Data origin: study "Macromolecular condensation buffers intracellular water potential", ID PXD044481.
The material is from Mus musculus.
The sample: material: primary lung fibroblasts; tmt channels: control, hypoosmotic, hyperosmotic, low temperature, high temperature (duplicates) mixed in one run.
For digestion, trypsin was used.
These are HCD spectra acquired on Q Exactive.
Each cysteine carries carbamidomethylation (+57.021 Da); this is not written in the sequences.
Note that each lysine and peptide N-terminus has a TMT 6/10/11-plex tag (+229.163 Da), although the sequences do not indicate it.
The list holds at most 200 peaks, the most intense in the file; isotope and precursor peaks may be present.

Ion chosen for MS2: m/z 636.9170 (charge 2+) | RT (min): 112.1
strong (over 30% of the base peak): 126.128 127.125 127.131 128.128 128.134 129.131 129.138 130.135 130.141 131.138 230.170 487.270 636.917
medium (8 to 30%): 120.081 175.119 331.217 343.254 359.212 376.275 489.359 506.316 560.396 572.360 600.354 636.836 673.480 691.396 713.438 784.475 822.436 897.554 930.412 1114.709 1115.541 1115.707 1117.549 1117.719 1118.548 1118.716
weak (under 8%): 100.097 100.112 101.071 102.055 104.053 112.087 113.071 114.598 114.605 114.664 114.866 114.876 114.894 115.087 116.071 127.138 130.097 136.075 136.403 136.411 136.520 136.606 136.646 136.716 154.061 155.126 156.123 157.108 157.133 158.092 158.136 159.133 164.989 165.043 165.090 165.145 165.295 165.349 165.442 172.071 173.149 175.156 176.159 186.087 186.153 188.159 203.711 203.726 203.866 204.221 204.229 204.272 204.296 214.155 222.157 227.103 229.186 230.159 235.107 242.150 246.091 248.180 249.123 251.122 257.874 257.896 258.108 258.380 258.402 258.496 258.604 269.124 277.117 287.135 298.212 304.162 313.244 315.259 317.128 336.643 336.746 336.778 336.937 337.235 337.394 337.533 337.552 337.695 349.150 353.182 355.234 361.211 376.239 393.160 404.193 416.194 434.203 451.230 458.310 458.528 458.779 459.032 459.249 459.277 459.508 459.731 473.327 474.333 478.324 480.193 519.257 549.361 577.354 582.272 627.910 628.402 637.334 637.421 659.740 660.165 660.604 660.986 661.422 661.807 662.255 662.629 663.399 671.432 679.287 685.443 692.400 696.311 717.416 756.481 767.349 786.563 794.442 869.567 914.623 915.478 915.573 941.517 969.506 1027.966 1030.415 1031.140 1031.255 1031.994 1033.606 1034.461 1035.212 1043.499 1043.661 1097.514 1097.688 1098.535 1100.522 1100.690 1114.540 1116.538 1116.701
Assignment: EQIIALK, 80%; alternatively EQLLALK, 15%
Measured neutral mass: 1271.819 Da
Fragment annotation, assuming the first: 636.917 prec++ | 128.128 tag reporter | 130.135 tag reporter | 230.170 intact tag | 127.131 tag reporter | 129.138 tag reporter | 129.131 tag reporter | 126.128 tag reporter | 128.134 tag reporter | 127.125 tag reporter | 130.141 tag reporter | 131.138 tag reporter | 487.270 b2 | 376.275 y1 | 713.438 b4 | 600.354 b3 | 359.212 b1 | 784.475 b5 | 560.396 y3 | 673.480 y4 | 489.359 y2 | 331.217 a1 | 572.360 a3 | 897.554 b6 | 786.563 y5 | 914.623 y6 | 459.277 a2 | 685.443 a4 | 102.055 imm(E) | 628.402 prec-NH3++ | 627.910 prec-H2O++ | 756.481 a5 | 355.234 internal QII | 298.212 internal IIA | 127.138 tag reporter | 101.071 imm(Q) | 637.421 prec++ isotope | 869.567 a6
Likely interfering peptide: LYANMFER [z=2] - 175.119 y1 | 304.162 y2 | 451.230 y3 | 506.316 b2 | 577.354 b3 | 582.272 y4 | 691.396 b4 | 696.311 y5 | 767.349 y6 | 822.436 b5 | 930.412 y7 | 969.506 b6